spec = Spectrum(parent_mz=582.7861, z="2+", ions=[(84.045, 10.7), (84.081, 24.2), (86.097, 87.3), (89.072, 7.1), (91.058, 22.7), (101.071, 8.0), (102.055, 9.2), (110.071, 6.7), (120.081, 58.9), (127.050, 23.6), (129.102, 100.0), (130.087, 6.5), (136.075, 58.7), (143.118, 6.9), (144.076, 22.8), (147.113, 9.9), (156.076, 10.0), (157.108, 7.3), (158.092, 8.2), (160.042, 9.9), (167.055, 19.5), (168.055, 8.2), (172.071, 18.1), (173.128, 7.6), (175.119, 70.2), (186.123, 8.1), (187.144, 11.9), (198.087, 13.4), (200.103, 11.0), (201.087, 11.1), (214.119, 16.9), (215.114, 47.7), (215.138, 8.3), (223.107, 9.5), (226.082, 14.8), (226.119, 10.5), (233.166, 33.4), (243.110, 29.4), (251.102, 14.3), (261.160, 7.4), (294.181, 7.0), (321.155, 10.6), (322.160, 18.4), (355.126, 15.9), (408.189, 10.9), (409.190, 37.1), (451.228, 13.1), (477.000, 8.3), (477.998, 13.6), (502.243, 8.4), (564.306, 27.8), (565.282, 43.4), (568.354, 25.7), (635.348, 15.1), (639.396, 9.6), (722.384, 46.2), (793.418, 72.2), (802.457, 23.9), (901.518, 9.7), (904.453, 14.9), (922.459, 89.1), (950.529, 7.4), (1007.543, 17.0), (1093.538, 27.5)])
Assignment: [+57.0215]-NAEASALFER
Posterior probability: 0.80
Matched peaks: 922.459 is y8 | 86.097 is immonium L/I | 793.418 is y7 | 175.119 is y1 | 120.081 is immonium F | 215.114 is a2 | 722.384 is y6 | 233.166 is int LF-CO | 243.110 is b2 | 564.306 is y4 | 144.076 is a1 | 172.071 is b1 | 355.126 is b3-NH3 | 635.348 is y5 | 904.453 is y8-H2O | 226.082 is b2-NH3 | 451.228 is y3 | 201.087 is int AE | 84.045 is immonium E-H2O | 102.055 is immonium E | 158.092 is y1-NH3 | 261.160 is int LF | 157.108 is y1-H2O

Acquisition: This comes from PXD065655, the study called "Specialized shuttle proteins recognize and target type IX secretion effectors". This one is from Flavobacterium johnsoniae. Sample details: strain: CJ1827 (streptomycin-resistant derivative of ATCC 17061); material: cell lysate; medium: Casitone Yeast Extract (CYE); extract: anti-GFP co-immunoprecipitation after DSSO cross-linking. Proteins were subjected to digestion with trypsin. Instrument = Q Exactive Plus. These are deconvoluted peaks, so an ion of higher charge, the precursor included, can appear at its 1+ m/z.